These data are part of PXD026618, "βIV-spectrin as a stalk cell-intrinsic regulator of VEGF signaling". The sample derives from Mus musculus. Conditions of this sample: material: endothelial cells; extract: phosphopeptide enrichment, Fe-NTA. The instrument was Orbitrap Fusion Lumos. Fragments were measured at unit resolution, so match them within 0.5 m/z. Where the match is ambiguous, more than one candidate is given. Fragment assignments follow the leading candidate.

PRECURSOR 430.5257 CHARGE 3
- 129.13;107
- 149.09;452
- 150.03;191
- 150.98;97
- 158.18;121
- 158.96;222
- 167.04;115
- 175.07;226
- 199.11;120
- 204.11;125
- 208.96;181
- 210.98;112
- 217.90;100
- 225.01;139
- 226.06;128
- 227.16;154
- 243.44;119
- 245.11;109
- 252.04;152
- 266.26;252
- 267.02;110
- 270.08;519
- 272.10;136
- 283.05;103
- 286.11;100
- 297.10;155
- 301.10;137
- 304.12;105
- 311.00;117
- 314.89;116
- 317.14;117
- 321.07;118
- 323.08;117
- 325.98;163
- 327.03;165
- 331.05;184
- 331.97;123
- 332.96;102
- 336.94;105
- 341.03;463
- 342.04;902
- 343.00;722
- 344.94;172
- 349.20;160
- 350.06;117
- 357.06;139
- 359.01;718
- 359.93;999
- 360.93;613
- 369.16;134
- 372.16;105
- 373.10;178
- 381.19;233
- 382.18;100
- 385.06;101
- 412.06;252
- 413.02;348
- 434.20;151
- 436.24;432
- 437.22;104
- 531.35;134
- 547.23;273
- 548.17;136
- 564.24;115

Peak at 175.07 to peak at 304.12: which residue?
Delta = 129.05; match: glutamate (E) (residue mass 129.04).

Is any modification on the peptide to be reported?
Yes. Mods: phosphorylation on T3.

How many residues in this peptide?
11 amino acid residues.

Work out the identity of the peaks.
129.13 = a1, 175.07 = y1, 304.12 = y2

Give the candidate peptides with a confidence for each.
RPT(+79.97)PPENGGER
Certainty: 0.95